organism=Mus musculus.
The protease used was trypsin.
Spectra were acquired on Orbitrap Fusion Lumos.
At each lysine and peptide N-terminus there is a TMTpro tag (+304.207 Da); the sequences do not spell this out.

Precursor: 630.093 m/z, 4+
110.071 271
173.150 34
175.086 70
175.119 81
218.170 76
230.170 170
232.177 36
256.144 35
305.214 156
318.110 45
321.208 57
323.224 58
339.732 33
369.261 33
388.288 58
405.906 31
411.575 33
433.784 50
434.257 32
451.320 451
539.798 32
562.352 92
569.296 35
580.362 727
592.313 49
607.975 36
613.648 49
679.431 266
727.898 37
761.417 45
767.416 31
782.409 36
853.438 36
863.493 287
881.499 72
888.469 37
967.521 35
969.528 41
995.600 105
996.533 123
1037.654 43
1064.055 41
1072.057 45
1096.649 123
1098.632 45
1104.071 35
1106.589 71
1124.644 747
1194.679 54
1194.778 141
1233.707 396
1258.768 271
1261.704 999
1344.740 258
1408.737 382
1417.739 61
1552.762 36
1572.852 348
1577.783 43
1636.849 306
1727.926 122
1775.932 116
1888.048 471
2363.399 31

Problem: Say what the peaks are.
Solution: 451.320 -> y1, 580.362 -> y2, 679.431 -> y3, 881.499 -> y4, 996.533 -> y5, 369.261 -> b1^2+, 433.784 -> b2^2+, 995.600 -> b3, 1124.644 -> b4, 1261.704 -> b5, 1408.737 -> b6, 761.417 -> b7^2+, 1636.849 -> b8, 613.648 -> b9^3+, 562.352 -> y2-H2O, 863.493 -> y4-H2O, 1344.740 -> b6-CH4SO, 1572.852 -> b8-CH4SO, 1096.649 -> a4, 1233.707 -> a5, 318.110 -> internal DW(+15.99), 110.071 -> immonium H, 305.214 -> intact tag

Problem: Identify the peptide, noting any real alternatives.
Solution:
1) KEEEHM(+15.99)IDW(+15.99)VEK (confidence 85%)
2) other (confidence 15%)

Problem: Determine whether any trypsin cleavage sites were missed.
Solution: After K1; 1 in total.

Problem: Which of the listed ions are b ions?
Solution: b1, b2, b3, b4, b5, b6, b7, b8 and b9.